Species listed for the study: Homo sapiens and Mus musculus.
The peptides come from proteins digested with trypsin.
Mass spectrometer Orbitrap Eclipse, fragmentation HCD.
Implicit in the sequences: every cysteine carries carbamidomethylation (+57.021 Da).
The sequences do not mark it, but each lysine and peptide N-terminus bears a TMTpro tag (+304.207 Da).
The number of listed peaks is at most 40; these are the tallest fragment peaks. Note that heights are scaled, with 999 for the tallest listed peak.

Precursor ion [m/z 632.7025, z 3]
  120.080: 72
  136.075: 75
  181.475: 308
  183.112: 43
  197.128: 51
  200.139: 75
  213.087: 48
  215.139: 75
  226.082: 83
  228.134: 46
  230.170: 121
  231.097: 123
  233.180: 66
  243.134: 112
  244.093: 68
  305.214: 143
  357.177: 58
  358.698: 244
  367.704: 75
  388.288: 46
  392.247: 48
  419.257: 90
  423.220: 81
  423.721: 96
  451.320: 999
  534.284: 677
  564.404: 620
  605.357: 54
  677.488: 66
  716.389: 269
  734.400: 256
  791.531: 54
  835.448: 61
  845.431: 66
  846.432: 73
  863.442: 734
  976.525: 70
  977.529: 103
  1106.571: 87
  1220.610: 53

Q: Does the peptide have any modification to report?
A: No, none.

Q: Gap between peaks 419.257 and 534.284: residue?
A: Gap of 115.027 observed, consistent with residue mass 115.027 for aspartate (D).

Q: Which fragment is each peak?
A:
mz,ion
451.320,y1
564.404,y2
677.488,y3
791.531,y4
419.257,b1
534.284,b2
734.400,b4
863.442,b5
976.525,b6
716.389,b4-H2O
845.431,b5-H2O
605.357,a3
835.448,a5
200.139,int(NL-CO)
213.087,int(TE-H2O)
215.139,int(EL-CO)
226.082,int(EN-H2O)
228.134,int(NL)
231.097,int(TE)
243.134,int(EL)
244.093,int(EN)
357.177,int(LEN)
305.214,whole tag

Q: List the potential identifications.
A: NDVTELENLIK - very strong, 99%

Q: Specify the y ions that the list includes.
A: y1, y2, y3 and y4.

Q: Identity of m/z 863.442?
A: The signal at m/z 863.442 corresponds to b5, namely the first 5 residues (NDVTE), charge 1+.

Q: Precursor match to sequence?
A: Theory gives m/z 632.7026; the error is then -0.2 ppm.

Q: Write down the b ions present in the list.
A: b1, b2, b4, b5 and b6.